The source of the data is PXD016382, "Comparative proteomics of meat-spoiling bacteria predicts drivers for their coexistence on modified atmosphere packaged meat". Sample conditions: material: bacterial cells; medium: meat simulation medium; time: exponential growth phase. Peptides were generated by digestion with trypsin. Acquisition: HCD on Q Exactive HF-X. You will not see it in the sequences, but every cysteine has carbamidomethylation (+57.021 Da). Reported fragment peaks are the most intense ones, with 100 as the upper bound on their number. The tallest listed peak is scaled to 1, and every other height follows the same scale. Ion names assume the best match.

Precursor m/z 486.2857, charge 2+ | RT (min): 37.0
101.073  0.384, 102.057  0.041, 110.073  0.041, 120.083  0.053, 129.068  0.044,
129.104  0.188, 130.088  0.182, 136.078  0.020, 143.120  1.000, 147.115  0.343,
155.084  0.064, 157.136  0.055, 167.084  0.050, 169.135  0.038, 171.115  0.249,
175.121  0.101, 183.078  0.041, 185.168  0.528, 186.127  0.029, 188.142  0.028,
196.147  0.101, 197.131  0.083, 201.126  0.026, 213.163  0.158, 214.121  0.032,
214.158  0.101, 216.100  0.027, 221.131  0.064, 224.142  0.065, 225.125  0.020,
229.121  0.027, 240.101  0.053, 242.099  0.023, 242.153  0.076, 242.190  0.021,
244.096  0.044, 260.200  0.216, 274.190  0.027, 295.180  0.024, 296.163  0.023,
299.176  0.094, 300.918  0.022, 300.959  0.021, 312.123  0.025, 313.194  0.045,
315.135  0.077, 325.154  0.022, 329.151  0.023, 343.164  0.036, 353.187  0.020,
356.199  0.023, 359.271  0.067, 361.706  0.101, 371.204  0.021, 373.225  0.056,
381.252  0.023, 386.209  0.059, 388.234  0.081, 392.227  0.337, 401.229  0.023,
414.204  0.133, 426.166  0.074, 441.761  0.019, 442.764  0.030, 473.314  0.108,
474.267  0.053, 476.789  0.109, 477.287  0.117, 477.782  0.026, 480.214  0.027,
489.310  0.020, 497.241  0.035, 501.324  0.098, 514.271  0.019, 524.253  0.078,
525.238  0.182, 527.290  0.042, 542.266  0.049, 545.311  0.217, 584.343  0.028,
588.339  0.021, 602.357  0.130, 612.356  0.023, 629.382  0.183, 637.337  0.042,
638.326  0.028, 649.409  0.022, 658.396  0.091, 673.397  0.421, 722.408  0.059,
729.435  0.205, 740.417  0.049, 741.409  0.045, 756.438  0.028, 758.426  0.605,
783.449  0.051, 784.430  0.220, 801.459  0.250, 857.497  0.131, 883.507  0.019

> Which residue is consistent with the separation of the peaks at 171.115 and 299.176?
gap=128.061; residue=glutamine (Q); residue mass=128.059

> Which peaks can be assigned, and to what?
147.115 is y1 +K, 260.200 is y2 +I, 359.271 is y3 +V, 473.314 is y4 +N, 602.357 is y5 +E, 673.397 is y6 +A, 801.459 is y7 +Q, 401.229 is y7++, 171.115 is b2 +GL, 299.176 is b3 +Q, 129.104 is y1-H2O, 130.088 is y1-NH3, 242.190 is y2-H2O, 584.343 is y5-H2O, 783.449 is y7-H2O, 784.430 is y7-NH3, 392.227 is y7-H2O++, 353.187 is b4-NH3, 143.120 is a2, 315.135 is int(AEN), 325.154 is int(ENV-H2O), 329.151 is int(QAE), 343.164 is int(ENV), 414.204 is int(AENV), 101.073 is Q immonium, 102.057 is E immonium

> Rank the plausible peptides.
GLQAENVIK
Match probability: 99%
Another precursor seems to contribute: IVEQLNVR, 2+, precursor 485.79. Ions: 175.121 is y1, 213.163 is b2, 274.190 is y2, 388.234 is y3, 501.324 is y4, 629.382 is y5, 758.426 is y6, 857.497 is y7